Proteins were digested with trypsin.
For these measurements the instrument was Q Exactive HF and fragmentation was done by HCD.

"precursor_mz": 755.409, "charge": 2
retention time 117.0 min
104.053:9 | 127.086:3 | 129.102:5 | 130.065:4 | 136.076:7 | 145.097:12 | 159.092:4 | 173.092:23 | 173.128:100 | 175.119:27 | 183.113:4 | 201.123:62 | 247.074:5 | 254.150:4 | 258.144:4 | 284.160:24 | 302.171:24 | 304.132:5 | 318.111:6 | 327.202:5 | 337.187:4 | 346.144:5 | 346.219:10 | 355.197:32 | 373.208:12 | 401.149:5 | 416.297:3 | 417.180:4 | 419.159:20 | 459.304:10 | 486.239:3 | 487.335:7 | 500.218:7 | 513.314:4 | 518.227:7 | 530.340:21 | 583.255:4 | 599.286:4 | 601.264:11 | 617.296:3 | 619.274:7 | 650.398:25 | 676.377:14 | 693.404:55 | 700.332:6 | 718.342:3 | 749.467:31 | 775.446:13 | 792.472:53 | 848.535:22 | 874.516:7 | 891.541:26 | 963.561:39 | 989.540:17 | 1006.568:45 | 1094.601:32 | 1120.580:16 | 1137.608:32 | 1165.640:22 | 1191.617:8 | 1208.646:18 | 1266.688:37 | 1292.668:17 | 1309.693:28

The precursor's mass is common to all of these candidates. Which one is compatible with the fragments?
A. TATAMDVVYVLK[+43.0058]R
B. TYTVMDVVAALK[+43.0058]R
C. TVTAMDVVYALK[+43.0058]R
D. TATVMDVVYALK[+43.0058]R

Best fit: C
In terms of matched b and y ions, the counts are 5 for A, 4 for B, 16 for C and 13 for D.

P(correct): 0.90
Ion assignments: a2+ = 173.128 | b2+ = 201.123 | y5+ = 693.404 | y6+ = 792.472 | y8+ = 1006.568 | y9+ = 1137.608 | b4-H2O+ = 355.197 | y11+ = 1309.693 | y1+ = 175.119 | y7+ = 891.541 | b3+ = 302.171 | b3-H2O+ = 284.160 | internal TA = 173.092 | y4+ = 530.340 | internal TAMD = 419.159 | y10+ = 1208.646 | y11-NH3+ = 1292.668 | y8-NH3+ = 989.540 | y9-NH3+ = 1120.580 | y5-NH3+ = 676.377 | y6-NH3+ = 775.446 | internal TA-CO = 145.097 | b4+ = 373.208 | b6-H2O+ = 601.264 | y3+ = 459.304 | y2+ = 346.219 | immonium M = 104.053 | y10-NH3+ = 1191.617 | immonium Y = 136.076 | b6+ = 619.274 | y7-NH3+ = 874.516 | b7-H2O+ = 700.332 | internal AMD = 318.111 | internal MDV = 346.144 | internal TAM = 304.132 | internal MD = 247.074 | b2-H2O+ = 183.113 | y4-NH3+ = 513.314 | internal AMDV = 417.180 | b5-H2O+ = 486.239 | b7+ = 718.342